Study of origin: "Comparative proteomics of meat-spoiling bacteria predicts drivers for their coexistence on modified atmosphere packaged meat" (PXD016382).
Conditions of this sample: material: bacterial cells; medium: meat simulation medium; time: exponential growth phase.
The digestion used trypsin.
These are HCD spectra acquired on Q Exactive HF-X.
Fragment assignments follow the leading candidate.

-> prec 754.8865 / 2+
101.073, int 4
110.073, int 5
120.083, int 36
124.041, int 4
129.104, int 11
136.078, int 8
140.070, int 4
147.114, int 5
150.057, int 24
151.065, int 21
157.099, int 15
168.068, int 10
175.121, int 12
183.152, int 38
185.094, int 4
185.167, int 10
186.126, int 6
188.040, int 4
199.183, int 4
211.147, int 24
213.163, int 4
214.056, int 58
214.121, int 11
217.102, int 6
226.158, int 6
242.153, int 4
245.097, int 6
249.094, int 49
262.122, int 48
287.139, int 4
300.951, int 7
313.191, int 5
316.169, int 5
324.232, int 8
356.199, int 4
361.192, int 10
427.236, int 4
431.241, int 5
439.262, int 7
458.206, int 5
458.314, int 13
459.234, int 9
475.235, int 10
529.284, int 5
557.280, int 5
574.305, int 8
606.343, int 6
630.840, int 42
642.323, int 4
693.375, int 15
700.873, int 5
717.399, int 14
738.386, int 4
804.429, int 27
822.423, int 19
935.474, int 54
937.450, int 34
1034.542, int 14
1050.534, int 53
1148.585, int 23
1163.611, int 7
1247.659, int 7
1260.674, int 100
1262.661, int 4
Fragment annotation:
- y1 +R, 175.12
- y4 +GII, 458.31
- y7 +GSD, 717.40
- y8 +S, 804.43
- y9 +M, 935.47
- y10 +V, 1034.54
- y11 +N, 1148.59
- y12 +V, 1247.66
- b2 +FN, 262.12
- b3 +V, 361.19
- b4 +N, 475.24
- b5 +V, 574.31
- y9-H2O(2+), 459.23
- b2-NH3, 245.10
- b4-NH3, 458.21
- b5-NH3, 557.28
- VNV internal, 313.19
- NVNV internal, 427.24
- imm(F), 120.08
Proposed peptide: FNVNVMSGSDGIIR
Confidence: high
Modifications: none | Elemental formula: C64H105N19O21S | Calculated mass: 1507.7453 Da | Error: +8.7 ppm | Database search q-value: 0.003 | Precursor neutral mass: 1507.758 Da | Residues whose order the peaks leave open: F1-N2, G8-D10, G11-I13